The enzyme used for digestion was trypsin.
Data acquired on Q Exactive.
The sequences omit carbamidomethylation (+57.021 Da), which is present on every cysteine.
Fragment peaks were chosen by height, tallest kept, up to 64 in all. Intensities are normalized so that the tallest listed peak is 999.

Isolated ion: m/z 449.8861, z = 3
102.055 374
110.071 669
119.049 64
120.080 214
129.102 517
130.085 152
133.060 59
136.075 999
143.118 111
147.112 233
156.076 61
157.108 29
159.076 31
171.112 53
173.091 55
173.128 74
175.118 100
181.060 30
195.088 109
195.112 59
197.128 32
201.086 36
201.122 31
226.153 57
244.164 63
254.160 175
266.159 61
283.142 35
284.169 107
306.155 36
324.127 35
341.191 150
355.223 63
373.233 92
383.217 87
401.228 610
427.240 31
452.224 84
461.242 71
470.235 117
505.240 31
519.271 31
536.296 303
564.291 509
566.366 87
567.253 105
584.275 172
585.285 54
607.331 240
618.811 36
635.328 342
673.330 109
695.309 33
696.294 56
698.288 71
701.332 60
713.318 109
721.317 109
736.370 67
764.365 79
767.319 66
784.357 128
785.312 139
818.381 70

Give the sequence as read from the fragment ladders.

The precursor m/z of 449.8861 at charge 3+ translates to a neutral mass of 1346.636 Da.

Starting from water plus a proton (19.018), the y series reads from the C-terminus:
y1 147.112: +128.094 = K
y2 284.169: +137.057 = H
y3 341.191: +57.022 = G
y4 470.235: +129.044 = E
y5 584.275: +114.040 = N
y6 713.318: +129.043 = E
y7 784.357: +71.039 = A
Step from the final y ion to the whole peptide (MH+): 563.29 = a gap of unknown composition

b series, read from the N-terminus, beginning at a proton (1.007):
b2 254.160: +253.153 = perhaps P + R (order unknown)
b3 401.228: +147.068 = F
b4 564.291: +163.063 = Y
b5 635.328: +71.037 = A
b6 764.365: +129.037 = E

These singly charged ions give only part of the sequence: <gap 253.153>FYAENEGHK.

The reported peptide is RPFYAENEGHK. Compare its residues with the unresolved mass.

RP weighs 253.154, for the gap of 253.153.
Whole peptide: calculated 1346.637 Da, measured 1346.636.

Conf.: near certain, 99%
Annotation: 102.055 (E immonium) | 110.071 (H immonium) | 120.080 (F immonium) | 129.102 (y1-H2O) | 130.085 (y1-NH3) | 136.075 (Y immonium) | 147.112 (y1) | 173.091 (AE-CO internal) | 195.088 (GH internal) | 201.086 (AE internal) | 254.160 (b2) | 266.159 (y2-H2O) | 284.169 (y2) | 324.127 (EGH internal) | 341.191 (y3) | 373.233 (a3) | 383.217 (b3-H2O) | 401.228 (b3) | 452.224 (y4-H2O) | 470.235 (y4) | 536.296 (a4) | 564.291 (b4) | 567.253 (y5-NH3) | 584.275 (y5) | 607.331 (a5) | 635.328 (b5) | 695.309 (y6-H2O) | 696.294 (y6-NH3) | 713.318 (y6) | 736.370 (a6) | 764.365 (b6) | 767.319 (y7-NH3) | 784.357 (y7)